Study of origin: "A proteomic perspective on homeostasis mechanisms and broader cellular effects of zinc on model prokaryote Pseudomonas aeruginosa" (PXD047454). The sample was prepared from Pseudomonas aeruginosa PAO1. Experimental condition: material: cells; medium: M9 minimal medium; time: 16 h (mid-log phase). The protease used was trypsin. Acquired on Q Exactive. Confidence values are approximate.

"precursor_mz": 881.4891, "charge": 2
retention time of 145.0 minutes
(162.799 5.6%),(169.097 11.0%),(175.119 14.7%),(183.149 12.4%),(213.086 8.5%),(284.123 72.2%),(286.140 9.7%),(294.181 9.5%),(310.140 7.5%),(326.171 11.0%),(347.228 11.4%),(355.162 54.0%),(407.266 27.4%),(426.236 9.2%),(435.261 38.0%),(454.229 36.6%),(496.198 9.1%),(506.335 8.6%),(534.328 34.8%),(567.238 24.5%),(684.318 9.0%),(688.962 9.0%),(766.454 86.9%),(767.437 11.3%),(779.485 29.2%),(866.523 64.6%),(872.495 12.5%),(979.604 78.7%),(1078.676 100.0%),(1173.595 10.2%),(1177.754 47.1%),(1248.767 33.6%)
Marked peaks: 175.119 is y1 +R, 779.485 is y6, 866.523 is y7 +S, 979.604 is y8 +I, 1078.676 is y9 +V, 1177.754 is y10 +V, 1248.767 is y11 +A, 766.454 is y14^2 +PAD, 684.318 is b7, 213.086 is b2-H2O, 310.140 is b3-H2O, 496.198 is b5-H2O, 567.238 is b6-H2O, 872.495 is parent-H2O^2, 169.097 is PA internal, 284.123 is PAD internal, 286.140 is DAV internal, 355.162 is PADA internal, 454.229 is PADAV internal
Best match: ETPADAVVISHQLLLR (fairly high, 90%)
Mass error: -8.4 ppm
Cleavages seen: 8 of 15
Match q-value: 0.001
Protein: Proline--tRNA ligase (proS, Q9I502)
Protein's organism: Pseudomonas aeruginosa
Measured neutral mass: 1760.964 Da
Stretches of unproven order: E1-T2, P3-D5, H11-L15